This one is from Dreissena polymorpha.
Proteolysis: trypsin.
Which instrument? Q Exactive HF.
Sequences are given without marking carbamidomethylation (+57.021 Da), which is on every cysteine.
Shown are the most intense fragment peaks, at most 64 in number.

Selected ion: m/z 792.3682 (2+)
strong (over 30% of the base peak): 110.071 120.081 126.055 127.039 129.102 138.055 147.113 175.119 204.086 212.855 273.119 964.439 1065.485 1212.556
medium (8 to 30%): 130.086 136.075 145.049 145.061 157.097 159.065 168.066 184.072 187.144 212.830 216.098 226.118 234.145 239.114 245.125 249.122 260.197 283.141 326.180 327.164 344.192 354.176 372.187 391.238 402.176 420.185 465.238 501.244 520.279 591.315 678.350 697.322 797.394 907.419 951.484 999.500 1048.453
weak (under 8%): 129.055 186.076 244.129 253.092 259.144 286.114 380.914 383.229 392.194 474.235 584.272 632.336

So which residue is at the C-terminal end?
That is lysine (K).

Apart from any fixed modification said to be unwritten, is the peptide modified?
The answer is no.

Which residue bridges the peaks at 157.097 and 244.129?
A gap of 87.032 fits serine (S), residue mass 87.032.

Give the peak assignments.
147.113 (y1+), 260.197 (y2+), 391.238 (y3+), 520.279 (y4+), 591.315 (y5+), 678.350 (y6+), 907.419 (y8+), 964.439 (y9+), 1065.485 (y10+), 1212.556 (y11+), 157.097 (b2+), 244.129 (b3+), 372.187 (b5+), 130.086 (y1-NH3+), 1048.453 (y10-NH3+), 226.118 (b3-H2O+), 283.141 (b4-H2O+), 354.176 (b5-H2O+), 501.244 (b6-H2O+), 129.102 (a2+), 344.192 (a5+), 145.061 (int. GS), 216.098 (int. SGA), 249.122 (int. FT), 273.119 (int. NSA), 120.081 (Imm-F)

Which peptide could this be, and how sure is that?
VGSGAFTGDNSAEMIK
Certainty: high, 90%
Next best: nothing close

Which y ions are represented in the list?
y1, y2, y3, y4, y5, y6, y8, y9, y10 and y11.